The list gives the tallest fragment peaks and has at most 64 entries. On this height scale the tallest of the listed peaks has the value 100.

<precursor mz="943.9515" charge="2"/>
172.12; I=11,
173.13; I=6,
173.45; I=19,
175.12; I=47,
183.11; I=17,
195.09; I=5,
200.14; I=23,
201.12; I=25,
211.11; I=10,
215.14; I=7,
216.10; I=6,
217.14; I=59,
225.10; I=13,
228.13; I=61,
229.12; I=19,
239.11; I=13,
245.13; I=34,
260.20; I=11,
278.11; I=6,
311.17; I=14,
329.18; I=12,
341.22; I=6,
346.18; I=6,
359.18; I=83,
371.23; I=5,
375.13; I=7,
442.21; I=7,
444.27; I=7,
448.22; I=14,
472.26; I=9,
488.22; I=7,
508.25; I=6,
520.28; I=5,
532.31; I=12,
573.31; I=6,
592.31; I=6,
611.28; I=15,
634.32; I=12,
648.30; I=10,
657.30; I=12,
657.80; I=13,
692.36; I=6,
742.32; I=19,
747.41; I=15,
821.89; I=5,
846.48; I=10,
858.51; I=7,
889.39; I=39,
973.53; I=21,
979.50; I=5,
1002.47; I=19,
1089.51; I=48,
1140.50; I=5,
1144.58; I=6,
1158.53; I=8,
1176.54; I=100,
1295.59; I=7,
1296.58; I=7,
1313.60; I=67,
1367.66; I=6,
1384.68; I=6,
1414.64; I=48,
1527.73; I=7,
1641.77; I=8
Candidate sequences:
1) MINLTHSSIFMYSADR with an M+1 precursor	good, 90%
Modifications: none; Chemical formula: C82H128N22O25S2; Theoretical neutral mass: 1884.8862 Da; Share of listed intensity explained: 72%; Backbone bonds with an ion: 12 of 15; Order not fixed by the main ion series: M1-I2, S13-D15
What each peak is:
175.12	y1
448.22	y4
611.28	y5
742.32	y6
889.39	y7
1002.47	y8
1089.51	y9
1176.54	y10
1313.60	y11
657.30	y11++
1414.64	y12
1527.73	y13
1641.77	y14
245.13	b2
359.18	b3
472.26	b4
573.31	b5
1144.58	b10
1158.53	y10-H2O
1295.59	y11-H2O
648.30	y11-H2O++
692.36	b6-H2O
979.50	b9-H2O
217.14	a2
444.27	a4
173.13	SI-CO internal
183.11	SI-H2O internal
201.12	SI internal
215.14	LT internal
225.10	HS internal
239.11	TH internal
311.17	NLT-H2O internal
329.18	NLT internal
341.22	INL internal
657.80	y11++ isotope
1296.58	y11-H2O isotope
Apparently also in the isolation window: LNYEDENYVINMEIK/2 at m/z 943.95, with b2 228.13, y2 260.20, y4 520.28, y5 634.32, y6 747.41, y7 846.48, y11 1367.66

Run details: Sample: Fusobacterium nucleatum subsp. nucleatum ATCC 23726. The digest was prepared with trypsin. MS/MS on Orbitrap Fusion, fragmentation by HCD.